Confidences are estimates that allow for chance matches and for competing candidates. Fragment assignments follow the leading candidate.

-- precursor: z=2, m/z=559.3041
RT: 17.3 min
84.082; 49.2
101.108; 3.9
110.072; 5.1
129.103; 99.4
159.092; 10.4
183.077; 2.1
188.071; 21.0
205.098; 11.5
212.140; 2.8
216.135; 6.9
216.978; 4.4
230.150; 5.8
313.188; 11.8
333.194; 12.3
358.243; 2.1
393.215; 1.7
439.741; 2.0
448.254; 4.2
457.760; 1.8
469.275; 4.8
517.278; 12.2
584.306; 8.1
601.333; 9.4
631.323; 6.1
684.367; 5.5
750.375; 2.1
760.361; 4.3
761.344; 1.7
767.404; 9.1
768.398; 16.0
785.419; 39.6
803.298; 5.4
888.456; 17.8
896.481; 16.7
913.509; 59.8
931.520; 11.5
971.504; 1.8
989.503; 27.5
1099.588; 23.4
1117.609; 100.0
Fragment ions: 205.098: y1; 333.194: y2; 517.278: y4; 631.323: y5; 760.361: y6; 888.456: y7; 989.503: y8; 230.150: b2; 358.243: b3; 601.333: b5; 785.419: b7; 393.215: b7++; 913.509: b8; 971.504: y8-H2O; 212.140: b2-H2O; 469.275: b4-H2O; 584.306: b5-NH3; 767.404: b7-H2O; 768.398: b7-NH3; 896.481: b8-NH3; 448.254: b8-H2O++; 101.108: a1; 1117.609: parent; 216.135: internal SK; 313.188: internal PSK; 84.082: imm(K-NH3); 159.092: imm(W)
Peptide candidates: {"KTKENPSKW": 0.99}
Monoisotopic mass: 1116.5928 Da
Matched intensity: 71%
Cleavages seen: 7 of 8
Protein's organism: Homo sapiens
Stretches of unproven order: P6-S7

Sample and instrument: The sample is from Homo sapiens. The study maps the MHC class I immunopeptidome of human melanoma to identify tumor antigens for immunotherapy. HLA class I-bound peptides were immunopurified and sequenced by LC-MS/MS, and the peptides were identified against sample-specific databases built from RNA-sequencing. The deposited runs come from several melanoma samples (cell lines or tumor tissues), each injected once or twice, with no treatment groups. The sample: extract: MHC class I immunoprecipitated peptides. No digest: the peptides were measured without adding a protease. What were the spectra measured on? orbitrap.